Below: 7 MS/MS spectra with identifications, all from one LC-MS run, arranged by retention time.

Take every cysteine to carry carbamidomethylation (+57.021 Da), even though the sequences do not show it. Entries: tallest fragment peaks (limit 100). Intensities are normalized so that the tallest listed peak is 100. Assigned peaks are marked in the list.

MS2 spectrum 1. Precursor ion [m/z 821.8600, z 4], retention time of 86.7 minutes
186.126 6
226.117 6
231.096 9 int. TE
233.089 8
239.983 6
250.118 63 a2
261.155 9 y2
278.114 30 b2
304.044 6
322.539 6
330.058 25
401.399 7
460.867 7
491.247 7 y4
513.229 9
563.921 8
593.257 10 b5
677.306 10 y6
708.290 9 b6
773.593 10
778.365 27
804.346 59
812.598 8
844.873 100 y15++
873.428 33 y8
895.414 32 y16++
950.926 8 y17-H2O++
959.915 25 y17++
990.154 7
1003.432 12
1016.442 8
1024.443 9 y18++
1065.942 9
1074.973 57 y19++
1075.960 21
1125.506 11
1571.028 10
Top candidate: NYSDLDQSNVTEETPEGEEHHPVADTENK, 90%
Intensity explained: 60%; Taxon: Homo sapiens; Observed mass: 3283.411 Da

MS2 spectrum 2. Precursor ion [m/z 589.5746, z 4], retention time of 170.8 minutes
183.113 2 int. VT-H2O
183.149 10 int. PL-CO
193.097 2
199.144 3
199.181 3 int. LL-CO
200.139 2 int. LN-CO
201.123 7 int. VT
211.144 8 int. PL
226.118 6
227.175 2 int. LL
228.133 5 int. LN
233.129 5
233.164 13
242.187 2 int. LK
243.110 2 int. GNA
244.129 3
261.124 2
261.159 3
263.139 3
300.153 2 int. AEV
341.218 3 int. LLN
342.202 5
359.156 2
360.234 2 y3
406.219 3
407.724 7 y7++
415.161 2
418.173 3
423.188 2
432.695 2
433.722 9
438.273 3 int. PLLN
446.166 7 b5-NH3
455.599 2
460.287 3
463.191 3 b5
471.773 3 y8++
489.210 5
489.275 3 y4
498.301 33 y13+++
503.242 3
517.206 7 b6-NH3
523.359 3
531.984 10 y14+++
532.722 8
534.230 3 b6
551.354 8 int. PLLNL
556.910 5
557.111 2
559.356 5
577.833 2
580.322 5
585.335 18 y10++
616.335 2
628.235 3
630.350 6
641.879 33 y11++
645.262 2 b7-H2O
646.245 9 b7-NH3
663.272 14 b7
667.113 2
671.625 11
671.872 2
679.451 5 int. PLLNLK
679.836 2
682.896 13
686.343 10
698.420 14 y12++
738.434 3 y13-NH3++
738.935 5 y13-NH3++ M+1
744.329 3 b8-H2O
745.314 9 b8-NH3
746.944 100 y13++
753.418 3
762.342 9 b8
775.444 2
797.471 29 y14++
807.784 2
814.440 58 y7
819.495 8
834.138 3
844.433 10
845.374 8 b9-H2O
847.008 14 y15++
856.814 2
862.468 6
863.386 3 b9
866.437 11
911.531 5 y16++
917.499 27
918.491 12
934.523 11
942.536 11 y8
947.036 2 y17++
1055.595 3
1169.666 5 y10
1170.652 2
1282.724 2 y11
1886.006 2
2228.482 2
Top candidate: AGYGNAEVTPLLNLKPVEEGRK, 99%
Intensity explained: 65%; Taxon: Homo sapiens; Observed mass: 2354.269 Da

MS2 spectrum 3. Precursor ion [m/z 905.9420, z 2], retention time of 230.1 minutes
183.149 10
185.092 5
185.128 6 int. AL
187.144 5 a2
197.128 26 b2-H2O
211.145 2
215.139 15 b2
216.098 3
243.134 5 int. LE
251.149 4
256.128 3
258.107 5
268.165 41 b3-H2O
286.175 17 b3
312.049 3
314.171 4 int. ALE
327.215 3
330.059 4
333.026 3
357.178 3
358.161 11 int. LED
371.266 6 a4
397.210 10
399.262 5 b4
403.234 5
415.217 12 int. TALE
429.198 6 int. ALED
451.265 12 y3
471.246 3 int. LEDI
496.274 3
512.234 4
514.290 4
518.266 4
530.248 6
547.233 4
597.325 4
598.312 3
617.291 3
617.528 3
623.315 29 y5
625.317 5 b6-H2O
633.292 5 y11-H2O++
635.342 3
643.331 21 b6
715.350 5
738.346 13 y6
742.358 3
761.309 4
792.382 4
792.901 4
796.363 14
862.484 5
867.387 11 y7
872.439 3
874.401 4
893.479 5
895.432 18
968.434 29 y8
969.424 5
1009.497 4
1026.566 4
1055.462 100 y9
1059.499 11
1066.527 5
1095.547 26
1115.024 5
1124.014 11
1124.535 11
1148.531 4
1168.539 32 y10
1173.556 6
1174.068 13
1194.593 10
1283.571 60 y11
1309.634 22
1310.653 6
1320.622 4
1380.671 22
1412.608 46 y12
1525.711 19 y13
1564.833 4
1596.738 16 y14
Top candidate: ITALEDISTEDGDRLY, 99%
Intensity explained: 62%; Taxon: Homo sapiens; Observed mass: 1809.869 Da

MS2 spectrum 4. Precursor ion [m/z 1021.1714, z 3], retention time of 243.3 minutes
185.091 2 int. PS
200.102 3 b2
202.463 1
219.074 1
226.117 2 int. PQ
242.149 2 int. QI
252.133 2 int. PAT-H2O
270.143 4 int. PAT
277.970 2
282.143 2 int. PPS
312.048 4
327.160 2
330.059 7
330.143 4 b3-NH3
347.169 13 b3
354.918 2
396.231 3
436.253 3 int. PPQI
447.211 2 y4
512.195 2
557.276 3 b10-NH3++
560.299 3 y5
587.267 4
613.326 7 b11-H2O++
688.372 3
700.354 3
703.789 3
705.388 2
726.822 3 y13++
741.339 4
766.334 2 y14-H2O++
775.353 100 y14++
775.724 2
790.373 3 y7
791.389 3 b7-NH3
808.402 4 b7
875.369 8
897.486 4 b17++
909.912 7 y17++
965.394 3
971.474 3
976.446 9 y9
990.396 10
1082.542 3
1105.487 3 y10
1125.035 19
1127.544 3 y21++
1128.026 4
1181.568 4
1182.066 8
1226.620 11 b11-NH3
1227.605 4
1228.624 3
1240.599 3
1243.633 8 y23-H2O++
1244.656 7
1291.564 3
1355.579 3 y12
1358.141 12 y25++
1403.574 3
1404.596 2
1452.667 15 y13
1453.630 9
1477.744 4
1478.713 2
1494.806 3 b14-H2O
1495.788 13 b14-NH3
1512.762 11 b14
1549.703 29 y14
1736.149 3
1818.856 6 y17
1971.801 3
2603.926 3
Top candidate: QAFPNIHPPQIPATPPSYESVDDINADK, 90%
Intensity explained: 66%; Taxon: Homo sapiens; Observed mass: 3060.492 Da

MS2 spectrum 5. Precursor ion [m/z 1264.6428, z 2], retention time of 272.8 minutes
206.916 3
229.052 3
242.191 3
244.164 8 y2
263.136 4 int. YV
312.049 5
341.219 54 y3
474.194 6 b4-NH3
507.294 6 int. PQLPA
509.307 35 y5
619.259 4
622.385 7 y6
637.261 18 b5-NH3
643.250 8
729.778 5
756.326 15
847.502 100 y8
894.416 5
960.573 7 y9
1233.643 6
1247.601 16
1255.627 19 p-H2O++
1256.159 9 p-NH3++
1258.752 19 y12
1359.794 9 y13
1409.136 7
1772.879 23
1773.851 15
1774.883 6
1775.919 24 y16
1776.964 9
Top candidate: QFSQYVCQQTGLQIPQLPAPPK, 90%
Intensity explained: 70%; Taxon: Homo sapiens; Observed mass: 2527.271 Da

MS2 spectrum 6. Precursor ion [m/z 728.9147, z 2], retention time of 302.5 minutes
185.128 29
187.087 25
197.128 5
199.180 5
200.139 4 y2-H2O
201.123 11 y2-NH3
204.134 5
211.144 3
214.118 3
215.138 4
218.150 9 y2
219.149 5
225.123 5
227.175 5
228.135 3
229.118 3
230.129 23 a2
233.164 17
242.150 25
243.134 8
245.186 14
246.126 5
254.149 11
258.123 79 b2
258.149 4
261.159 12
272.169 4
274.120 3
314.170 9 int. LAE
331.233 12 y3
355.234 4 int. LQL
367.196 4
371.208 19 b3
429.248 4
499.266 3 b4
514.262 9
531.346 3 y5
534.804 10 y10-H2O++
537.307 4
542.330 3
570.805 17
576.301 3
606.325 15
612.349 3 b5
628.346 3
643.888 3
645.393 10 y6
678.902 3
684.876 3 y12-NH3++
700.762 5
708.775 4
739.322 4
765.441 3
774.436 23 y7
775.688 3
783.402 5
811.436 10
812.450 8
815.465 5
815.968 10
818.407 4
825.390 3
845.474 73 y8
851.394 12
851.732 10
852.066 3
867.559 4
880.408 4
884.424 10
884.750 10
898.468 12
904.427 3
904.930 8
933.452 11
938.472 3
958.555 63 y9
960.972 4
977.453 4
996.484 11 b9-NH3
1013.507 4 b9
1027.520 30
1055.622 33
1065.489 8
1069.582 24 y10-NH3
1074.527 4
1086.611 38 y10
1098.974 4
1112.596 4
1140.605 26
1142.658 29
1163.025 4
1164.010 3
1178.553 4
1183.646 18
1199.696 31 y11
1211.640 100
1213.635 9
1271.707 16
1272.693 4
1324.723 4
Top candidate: AWLQLAENSLLAK, 99%
Intensity explained: 39%; Taxon: Homo sapiens; Observed mass: 1455.815 Da

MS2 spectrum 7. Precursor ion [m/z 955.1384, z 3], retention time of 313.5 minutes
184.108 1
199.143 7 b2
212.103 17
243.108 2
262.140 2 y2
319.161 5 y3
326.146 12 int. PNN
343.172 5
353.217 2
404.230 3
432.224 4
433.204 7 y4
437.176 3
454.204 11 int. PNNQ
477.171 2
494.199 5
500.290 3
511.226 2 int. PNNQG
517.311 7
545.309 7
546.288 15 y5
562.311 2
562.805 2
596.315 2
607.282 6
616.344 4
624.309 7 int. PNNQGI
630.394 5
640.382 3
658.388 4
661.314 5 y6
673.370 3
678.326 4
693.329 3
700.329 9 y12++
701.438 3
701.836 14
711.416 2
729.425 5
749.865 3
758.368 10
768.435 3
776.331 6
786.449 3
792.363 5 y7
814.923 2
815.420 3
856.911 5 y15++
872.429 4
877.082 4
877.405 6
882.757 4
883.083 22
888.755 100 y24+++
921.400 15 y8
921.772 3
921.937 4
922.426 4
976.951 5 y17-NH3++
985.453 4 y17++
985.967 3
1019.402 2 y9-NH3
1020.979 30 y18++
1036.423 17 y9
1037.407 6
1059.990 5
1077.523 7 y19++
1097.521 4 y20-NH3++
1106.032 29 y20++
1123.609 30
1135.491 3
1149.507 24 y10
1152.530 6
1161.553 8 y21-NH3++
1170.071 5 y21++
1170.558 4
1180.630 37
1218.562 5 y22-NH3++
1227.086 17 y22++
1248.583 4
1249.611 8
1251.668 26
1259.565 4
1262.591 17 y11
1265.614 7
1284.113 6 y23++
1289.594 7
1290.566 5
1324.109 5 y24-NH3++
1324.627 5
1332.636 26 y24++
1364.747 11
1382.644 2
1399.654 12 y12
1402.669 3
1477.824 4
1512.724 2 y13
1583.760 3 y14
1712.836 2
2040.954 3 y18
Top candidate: VVPNNQGIAQEEALHLIDEMDLNGDK picked at isotope +1, 90%
Intensity explained: 53%; Taxon: Homo sapiens; Observed mass: 2862.393 Da (M+1 peak)

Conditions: Taxonomy: Homo sapiens. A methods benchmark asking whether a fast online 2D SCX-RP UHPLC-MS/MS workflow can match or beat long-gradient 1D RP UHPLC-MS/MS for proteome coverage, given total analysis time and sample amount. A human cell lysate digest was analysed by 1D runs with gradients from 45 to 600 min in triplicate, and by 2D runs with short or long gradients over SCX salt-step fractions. Peptides were fragmented with HCD.